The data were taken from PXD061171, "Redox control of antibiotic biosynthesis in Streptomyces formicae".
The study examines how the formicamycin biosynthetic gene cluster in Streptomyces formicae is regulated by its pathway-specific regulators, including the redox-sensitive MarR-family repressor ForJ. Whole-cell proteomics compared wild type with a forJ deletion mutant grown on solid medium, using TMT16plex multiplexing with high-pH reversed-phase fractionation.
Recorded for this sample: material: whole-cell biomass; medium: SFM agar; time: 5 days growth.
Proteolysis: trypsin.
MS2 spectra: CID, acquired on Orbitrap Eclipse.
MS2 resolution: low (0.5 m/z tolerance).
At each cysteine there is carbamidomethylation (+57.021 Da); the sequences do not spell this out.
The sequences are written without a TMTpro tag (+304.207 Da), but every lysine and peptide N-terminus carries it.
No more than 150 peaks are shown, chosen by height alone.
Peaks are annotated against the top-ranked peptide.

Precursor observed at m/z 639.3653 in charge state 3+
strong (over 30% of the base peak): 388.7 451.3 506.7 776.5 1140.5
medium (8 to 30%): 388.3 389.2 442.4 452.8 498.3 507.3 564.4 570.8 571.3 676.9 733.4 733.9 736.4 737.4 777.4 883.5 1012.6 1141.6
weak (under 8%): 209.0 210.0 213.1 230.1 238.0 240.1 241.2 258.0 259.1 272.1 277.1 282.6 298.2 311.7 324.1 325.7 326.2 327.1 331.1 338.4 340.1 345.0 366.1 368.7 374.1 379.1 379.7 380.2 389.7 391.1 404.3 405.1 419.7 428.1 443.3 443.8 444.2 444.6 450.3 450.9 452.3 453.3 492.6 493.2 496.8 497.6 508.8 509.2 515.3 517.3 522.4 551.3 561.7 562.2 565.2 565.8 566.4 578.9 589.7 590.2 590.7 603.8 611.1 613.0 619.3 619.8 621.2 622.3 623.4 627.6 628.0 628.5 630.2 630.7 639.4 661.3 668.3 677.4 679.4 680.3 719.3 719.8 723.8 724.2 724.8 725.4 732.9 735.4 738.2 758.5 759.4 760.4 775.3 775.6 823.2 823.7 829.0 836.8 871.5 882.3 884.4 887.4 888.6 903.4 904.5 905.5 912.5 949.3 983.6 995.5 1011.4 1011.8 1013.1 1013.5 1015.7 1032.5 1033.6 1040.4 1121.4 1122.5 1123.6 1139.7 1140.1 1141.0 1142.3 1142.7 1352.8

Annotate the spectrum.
[(451.3, "y_1"), (564.4, "y_2"), (679.4, "y_3"), (776.5, "y_4"), (388.7, "y_4++"), (904.5, "y_5"), (452.8, "y_5++"), (517.3, "y_6++"), (404.3, "b_1"), (551.3, "b_2"), (622.3, "b_3"), (736.4, "b_4"), (883.5, "b_5"), (442.4, "b_5++"), (1012.6, "b_6"), (506.7, "b_6++"), (1140.5, "b_7"), (570.8, "b_7++"), (619.3, "b_8++"), (676.9, "b_9++"), (733.4, "b_10++"), (758.5, "y_4-H2O"), (443.8, "y_5-H2O++"), (719.3, "b_4-NH3"), (452.3, "y_1 M+1"), (565.2, "y_2 M+1"), (623.4, "b_3 M+1"), (680.3, "y_3 M+1"), (737.4, "b_4 M+1"), (759.4, "y_4-H2O M+1"), (777.4, "y_4 M+1"), (884.4, "b_5 M+1"), (905.5, "y_5 M+1")]

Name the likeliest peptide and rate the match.
VFANFEQPDLK
Chance of being right: 99%

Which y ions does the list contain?
y1, y2, y3, y4, y5 and y6.